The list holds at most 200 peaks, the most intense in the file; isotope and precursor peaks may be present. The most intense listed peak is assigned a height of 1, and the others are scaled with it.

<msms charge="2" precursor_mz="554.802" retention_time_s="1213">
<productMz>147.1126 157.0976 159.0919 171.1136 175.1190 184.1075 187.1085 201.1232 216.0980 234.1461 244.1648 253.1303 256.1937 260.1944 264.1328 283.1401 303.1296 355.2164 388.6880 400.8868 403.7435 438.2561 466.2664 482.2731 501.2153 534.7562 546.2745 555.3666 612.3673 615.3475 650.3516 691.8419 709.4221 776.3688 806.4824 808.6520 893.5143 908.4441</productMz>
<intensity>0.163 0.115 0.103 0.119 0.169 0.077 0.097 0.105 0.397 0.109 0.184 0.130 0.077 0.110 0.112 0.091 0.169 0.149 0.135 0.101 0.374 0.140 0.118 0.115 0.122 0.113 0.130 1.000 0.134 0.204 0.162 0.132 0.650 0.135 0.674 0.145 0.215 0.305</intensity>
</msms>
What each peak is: y1 147.1126 | y2 244.1648 | y6 612.3673 | y7 709.4221 | y7^2 355.2164 | y8 806.4824 | y8^2 403.7435 | y9 893.5143 | b2 216.0980 | b3 303.1296 | y9-18^2 438.2561 | int(PPSAL) 466.2664
Rank 1: TNSPPPSALPK
Probability correct: 99%
Lower-ranked matches: -
PTMs: none
Formula: C49H81N13O16
Calculated mass: 1107.5924 Da
Cleavages seen: 6 of 10
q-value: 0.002
Order taken from the database: T1-N2, P6-L9

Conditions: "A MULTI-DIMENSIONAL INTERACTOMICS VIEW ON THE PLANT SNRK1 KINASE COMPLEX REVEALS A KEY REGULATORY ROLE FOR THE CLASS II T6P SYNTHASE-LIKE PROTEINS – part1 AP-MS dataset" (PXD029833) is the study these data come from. Sample: Arabidopsis thaliana. Proteins were cut into peptides with trypsin.